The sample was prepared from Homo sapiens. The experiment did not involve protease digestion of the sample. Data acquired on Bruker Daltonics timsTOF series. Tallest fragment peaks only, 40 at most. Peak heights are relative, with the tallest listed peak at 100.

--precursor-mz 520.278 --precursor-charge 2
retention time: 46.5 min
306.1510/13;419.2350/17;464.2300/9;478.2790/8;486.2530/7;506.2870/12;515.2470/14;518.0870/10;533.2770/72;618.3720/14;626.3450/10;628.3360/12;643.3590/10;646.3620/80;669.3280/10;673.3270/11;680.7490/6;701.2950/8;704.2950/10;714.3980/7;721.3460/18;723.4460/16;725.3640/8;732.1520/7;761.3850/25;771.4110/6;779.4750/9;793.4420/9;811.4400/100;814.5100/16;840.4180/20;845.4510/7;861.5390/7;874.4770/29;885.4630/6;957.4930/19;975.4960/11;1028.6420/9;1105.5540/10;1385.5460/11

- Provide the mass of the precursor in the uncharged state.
  The neutral mass is 1038.541 Da, from (m/z − 1.00728) × 2.

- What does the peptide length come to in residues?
  A total of 9 residues.

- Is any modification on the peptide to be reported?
  No, nothing to report.

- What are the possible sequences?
  DIPAHLNIF - very strong

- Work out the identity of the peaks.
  {"internal PAH": 306.1510, "internal IPAH": 419.2350, "internal HLNI": 478.2790, "y4+": 506.2870, "internal PAHLN": 533.2770, "y5-NH3+": 626.3450, "y5+": 643.3590, "internal PAHLNI": 646.3620, "y6+": 714.3980, "b7+": 761.3850, "y7+": 811.4400, "b8+": 874.4770}

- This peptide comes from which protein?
  Mediator of RNA polymerase II transcription subunit 14 (MED14, O60244), residues 789 to 797.